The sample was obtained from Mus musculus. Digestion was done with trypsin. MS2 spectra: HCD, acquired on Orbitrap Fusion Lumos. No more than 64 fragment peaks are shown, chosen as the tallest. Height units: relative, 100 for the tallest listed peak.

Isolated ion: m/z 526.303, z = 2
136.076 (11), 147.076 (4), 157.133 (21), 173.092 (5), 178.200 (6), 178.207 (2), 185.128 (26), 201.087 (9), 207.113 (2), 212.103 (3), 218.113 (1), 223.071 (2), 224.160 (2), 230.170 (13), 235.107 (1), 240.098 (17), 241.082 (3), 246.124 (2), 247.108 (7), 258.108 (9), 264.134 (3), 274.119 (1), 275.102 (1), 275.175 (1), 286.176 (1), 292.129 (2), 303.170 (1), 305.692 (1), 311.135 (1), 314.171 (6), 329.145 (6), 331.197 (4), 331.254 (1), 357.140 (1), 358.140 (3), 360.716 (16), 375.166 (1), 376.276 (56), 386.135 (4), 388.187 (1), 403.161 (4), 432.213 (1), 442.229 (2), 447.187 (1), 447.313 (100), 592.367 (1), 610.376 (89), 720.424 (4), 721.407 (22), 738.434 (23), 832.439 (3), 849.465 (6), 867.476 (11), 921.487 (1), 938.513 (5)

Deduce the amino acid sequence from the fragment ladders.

The 2+ precursor at m/z 526.303 corresponds to a neutral mass of 1050.591 Da.

Series: y; read from: C-terminus; start: water plus a proton (19.018):
y1 376.276: +357.258 = K(+229.16)
y2 447.313: +71.037 = A
y3 610.376: +163.063 = Y
y4 738.434: +128.058 = Q
y5 867.476: +129.042 = E
y6 938.513: +71.037 = A
Delta (MH+ - last y): 113.09 = L/I

b ions in order from the N-terminus, measured from a proton (1.007):
b2 185.128: +184.121 = possibly A + L/I (order not shown)
b3 314.171: +129.043 = E
b4 442.229: +128.058 = Q
Last b ion to MH+ minus water: 591.36 = a gap that this step does not resolve

We match the spectrum to LAEQYAK[TMT6plex], calculated mass 1050.591 Da. These steps cannot tell L from I.

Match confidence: 0.99
Annotation: imm Y at 136.076, a2 at 157.133, AE-28 internal at 173.092, b2 at 185.128, AE internal at 201.087, YA-28 internal at 207.113, intact tag at 230.170, YA internal at 235.107, EQ-18 internal at 240.098, EQ internal at 258.108, QY-28 internal at 264.134, a3 at 286.176, QY internal at 292.129, AEQ-18 internal at 311.135, b3 at 314.171, AEQ internal at 329.145, y1 at 376.276, b4 at 442.229, y2 at 447.313, y3-18 at 592.367, y3 at 610.376, y4-18 at 720.424, y4-17 at 721.407, y4 at 738.434, y5-18 at 849.465, y5 at 867.476, y6-17 at 921.487, y6 at 938.513